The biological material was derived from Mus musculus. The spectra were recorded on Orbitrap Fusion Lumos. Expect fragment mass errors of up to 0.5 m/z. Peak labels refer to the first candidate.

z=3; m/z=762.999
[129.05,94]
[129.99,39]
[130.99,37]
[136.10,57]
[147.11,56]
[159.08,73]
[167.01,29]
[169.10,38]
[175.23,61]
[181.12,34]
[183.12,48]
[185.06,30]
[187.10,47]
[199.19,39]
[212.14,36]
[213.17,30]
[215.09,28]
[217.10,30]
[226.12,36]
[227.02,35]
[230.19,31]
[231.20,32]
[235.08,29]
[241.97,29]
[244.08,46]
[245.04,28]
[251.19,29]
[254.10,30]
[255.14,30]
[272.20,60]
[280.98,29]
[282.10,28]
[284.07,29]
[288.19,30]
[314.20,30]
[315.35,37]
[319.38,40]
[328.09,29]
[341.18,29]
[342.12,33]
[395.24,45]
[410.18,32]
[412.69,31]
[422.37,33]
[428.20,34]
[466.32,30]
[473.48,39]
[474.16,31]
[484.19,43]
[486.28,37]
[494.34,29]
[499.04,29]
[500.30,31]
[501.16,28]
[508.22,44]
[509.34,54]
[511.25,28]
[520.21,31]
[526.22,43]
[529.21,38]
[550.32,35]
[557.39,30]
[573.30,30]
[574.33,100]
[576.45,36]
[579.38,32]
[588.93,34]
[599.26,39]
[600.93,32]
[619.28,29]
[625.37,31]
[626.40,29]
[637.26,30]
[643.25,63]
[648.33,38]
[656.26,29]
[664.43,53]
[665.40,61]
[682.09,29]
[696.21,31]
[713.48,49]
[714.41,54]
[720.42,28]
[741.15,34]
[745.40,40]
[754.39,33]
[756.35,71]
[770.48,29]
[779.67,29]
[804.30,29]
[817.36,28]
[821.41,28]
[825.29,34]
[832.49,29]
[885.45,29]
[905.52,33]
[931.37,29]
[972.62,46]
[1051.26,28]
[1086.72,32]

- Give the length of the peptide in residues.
  Length: 23 residues.

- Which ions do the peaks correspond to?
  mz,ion
159.08,b(2)
175.23,y(1)
319.38,y(3)
574.33,y(6)
619.28,y(12)-H2O^2
885.45,y(9)-H3PO4

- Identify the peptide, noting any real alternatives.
  #1 SAGTETGSNINANSELS[+79.9663]PSAGSR (confidence 0.90)
#2 SAGTETGSNINANSELSPS[+79.9663]AGSR (confidence 0.10)

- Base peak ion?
  The signal at m/z 574.33 is annotated y(6): the last 6 residues (PSAGSR), charge 1+.

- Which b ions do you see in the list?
  b2.

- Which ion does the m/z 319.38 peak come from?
  It is y(3) at m/z 319.38: the last 3 residues (GSR), charge 1+.

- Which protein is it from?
  Sister chromatid cohesion protein PDS5 homolog A (Pds5a, Q6A026), residues 1158 to 1180.